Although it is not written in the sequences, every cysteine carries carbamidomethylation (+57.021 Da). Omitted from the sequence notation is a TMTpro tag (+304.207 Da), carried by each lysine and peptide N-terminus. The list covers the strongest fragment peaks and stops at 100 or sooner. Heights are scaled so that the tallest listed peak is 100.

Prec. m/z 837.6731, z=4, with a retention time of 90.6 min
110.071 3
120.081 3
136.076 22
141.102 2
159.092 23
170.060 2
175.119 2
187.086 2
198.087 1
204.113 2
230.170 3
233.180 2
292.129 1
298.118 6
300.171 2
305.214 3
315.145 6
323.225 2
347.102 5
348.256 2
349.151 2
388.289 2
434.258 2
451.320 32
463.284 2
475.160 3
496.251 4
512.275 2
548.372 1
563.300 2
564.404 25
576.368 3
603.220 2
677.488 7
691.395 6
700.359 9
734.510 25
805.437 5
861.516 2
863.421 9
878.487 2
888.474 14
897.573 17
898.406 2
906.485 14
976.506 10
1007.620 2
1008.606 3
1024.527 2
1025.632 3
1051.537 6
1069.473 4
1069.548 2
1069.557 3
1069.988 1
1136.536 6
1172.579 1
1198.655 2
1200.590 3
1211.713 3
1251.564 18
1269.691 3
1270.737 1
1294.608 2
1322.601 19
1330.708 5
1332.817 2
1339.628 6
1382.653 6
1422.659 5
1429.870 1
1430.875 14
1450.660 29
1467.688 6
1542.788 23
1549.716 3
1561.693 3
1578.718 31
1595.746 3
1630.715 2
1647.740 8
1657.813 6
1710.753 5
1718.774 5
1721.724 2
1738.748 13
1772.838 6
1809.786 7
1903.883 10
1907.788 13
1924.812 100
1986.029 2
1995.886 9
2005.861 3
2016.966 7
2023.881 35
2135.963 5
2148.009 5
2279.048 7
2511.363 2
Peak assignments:
m/z 451.320: y1+ +K
m/z 564.404: y2+ +L
m/z 677.488: y3+ +L
m/z 734.510: y4+ +G
m/z 897.573: y5+ +Y
m/z 1025.632: y6+ +Q
m/z 1211.713: y7+ +W
m/z 434.258: b1+ +E
m/z 563.300: b2+ +E
m/z 700.359: b3+ +H
m/z 863.421: b4+ +Y
m/z 976.506: b5+ +L
m/z 1136.536: b6+ +C
m/z 1251.564: b7+ +D
m/z 1322.601: b8+ +A
m/z 1450.660: b9+ +Q
m/z 1578.718: b10+ +Q
m/z 1738.748: b11+ +C
m/z 1809.786: b12+ +A
m/z 1924.812: b13+ +D
m/z 2023.881: b14+ +V
m/z 1008.606: y6-NH3+
m/z 1561.693: b10-NH3+
m/z 1721.724: b11-NH3+
m/z 1907.788: b13-NH3+
m/z 2005.861: b14-H2O+
m/z 1294.608: a8+
m/z 1422.659: a9+
m/z 1710.753: a11+
m/z 1995.886: a14+
m/z 292.129: int(QY)
m/z 300.171: int(IW)
m/z 315.145: int(WQ)
m/z 347.102: int(CDA)
m/z 349.151: int(QYG)
m/z 475.160: int(CDAQ)
m/z 110.071: immonium H
m/z 136.076: immonium Y
m/z 159.092: immonium W
m/z 305.214: intact tag
Likeliest peptide: EEHYLCDAQQCADVIWQYGLLK (very strong)
Modifications: only the fixed ones
Chemical formula: C137[13C]14H229N33[15N]4O44S2
Bonds covered: 21 of 21
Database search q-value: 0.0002
Protein's organism: Rattus norvegicus
Observed mass: 3346.663 Da

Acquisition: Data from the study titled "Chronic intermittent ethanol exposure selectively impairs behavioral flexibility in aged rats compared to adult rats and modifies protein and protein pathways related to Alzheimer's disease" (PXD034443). The sample was prepared from Rattus norvegicus. Experimental condition: material: hippocampus; time: aged (70 weeks old at start); tmt mix: ethanol gavage and water gavage rats; fraction: 1. Digestion: trypsin. Data acquired on Q Exactive HF.